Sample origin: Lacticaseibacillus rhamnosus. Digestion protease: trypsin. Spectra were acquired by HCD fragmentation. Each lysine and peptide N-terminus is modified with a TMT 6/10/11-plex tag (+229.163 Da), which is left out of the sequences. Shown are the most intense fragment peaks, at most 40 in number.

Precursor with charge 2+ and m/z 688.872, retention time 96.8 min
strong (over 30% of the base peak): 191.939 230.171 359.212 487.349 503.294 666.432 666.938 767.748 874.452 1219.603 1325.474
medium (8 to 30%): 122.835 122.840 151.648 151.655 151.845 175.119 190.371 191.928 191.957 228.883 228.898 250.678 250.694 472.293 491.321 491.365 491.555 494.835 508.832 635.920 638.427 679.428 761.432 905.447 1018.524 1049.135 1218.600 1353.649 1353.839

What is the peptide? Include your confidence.
EIWTDIQSR
Match confidence: very high, 98%

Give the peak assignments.
175.119 (y(1)), 230.171 (cleaved tag), 359.212 (b(1)), 472.293 (b(2)), 503.294 (y(4)), 874.452 (b(5)), 905.447 (y(7)), 1018.524 (y(8))